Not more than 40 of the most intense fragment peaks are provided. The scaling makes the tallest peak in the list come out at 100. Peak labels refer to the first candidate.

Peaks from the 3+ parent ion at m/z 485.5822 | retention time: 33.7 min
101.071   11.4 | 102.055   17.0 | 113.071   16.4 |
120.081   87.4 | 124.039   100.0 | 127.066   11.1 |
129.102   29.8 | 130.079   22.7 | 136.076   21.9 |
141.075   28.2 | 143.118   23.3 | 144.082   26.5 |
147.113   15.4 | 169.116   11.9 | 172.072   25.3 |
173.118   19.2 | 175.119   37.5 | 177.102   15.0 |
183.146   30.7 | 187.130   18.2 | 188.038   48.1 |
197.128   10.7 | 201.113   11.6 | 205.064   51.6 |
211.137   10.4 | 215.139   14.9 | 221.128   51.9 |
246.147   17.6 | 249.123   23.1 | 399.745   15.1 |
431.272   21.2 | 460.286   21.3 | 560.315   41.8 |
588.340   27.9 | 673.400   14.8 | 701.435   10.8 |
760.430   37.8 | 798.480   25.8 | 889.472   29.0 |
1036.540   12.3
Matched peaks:
y1 175.119
y3 431.272
y4 560.315
y5 673.400
y6 760.430
y7 889.472
y8 1036.540
b2 205.064
Imm-E 102.055
Imm-F 120.081
Peptide: GM[+15.9949]ITFESIEK[+57.0215]AR
Confidence: medium, 70%
Also possible: -
Neutral mass: 1453.725 Da

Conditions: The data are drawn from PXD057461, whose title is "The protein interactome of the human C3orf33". The biological source of the sample is Homo sapiens. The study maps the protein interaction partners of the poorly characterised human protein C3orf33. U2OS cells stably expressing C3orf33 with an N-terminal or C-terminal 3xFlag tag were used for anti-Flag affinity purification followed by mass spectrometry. Conditions of this sample: strain: U2OS; material: cells; genotype: stable expression of 3xFlag-tagged C3orf33; treatment: anti-Flag affinity purification; medium: DMEM high glucose with 10% FBS; extract: anti-Flag bead eluate (3xFlag peptide competition). The digest was prepared with trypsin. Acquisition was done on Q Exactive.